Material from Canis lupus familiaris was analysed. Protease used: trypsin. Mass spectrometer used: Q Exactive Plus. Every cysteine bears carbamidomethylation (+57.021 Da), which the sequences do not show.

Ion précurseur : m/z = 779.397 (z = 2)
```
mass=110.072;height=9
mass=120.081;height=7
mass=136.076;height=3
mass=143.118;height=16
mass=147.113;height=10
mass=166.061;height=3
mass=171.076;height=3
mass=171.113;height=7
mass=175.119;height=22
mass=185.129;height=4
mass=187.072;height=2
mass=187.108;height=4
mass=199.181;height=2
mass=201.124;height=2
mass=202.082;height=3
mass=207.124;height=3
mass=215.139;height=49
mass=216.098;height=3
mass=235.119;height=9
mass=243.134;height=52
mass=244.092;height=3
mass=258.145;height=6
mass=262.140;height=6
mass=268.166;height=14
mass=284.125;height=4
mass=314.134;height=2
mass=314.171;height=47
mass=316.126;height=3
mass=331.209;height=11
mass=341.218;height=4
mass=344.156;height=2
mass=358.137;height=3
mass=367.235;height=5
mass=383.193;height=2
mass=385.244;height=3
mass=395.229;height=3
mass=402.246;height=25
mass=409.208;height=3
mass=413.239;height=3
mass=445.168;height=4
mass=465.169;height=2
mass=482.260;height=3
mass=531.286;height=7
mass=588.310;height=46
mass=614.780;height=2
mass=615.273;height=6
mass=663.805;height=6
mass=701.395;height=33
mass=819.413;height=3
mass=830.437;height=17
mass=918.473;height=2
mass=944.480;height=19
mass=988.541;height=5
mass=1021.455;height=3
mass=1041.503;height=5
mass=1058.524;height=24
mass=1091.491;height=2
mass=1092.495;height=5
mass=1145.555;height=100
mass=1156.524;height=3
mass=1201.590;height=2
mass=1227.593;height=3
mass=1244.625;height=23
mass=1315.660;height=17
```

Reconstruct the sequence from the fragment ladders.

Precursor at m/z 779.397 and 2+, hence neutral mass 1556.779 Da.

Starting from water plus a proton (19.018), the y series reads from the C-terminus:
y1 175.119: +156.101 = R
y 331.209: +156.090 = a gap (could be R, or G + V, in either order)
y 402.246: +71.037 = A
y 531.286: +129.040 = E
y 588.310: +57.024 = G
y 701.395: +113.085 = L/I
y 830.437: +129.042 = E
y 944.480: +114.043 = N
y 1058.524: +114.044 = N
y 1145.555: +87.031 = S
y 1244.625: +99.070 = V
y 1315.660: +71.035 = A
Last y ion to MH+: 242.13 = a gap (could be E + L/I, or K + N, in either order)

Reading from the N-terminal end, the b series starts at a proton (1.007):
b2 243.134: +242.127 = a gap (could be E + L/I, or K + N, in either order)
b3 314.171: +71.037 = A
b4 413.239: +99.068 = V
b 1227.593: +814.354 = a gap of unknown composition
Between the last b ion and the whole peptide (MH+ - H2O): 312.18 = tentatively R + R

These singly charged ions give only part of the sequence: [gap 242.127]AVSNNELGEA[gap 156.090]R. Leu and Ile weigh the same, so both are written L.

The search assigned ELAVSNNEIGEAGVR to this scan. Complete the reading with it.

242.127 Da is EL, whose residues add up to 242.127.
156.090 Da is GV, whose residues add up to 156.090.
Peptide mass: 1556.779 Da (calculated).

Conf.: 99%
Labelled peaks: 143.12 = int AV-28, 171.11 = int AV, 175.12 = y1, 185.13 = int LA, 187.07 = int GE, 187.11 = int VS, 202.08 = int SN, 215.14 = a2, 216.10 = int NE-28, 243.13 = b2, 244.09 = int NE, 258.15 = int AVS, 314.17 = b3, 316.13 = int SNN, 331.21 = y3, 358.14 = int NNE, 385.24 = a4, 395.23 = b4-18, 402.25 = y4, 413.24 = b4, 445.17 = int SNNE, 482.26 = b5-18, 531.29 = y5, 588.31 = y6, 701.40 = y7, 830.44 = y8, 944.48 = y9, 1041.50 = y10-17, 1058.52 = y10, 1145.56 = y11, 1227.59 = b12, 1244.63 = y12, 1315.66 = y13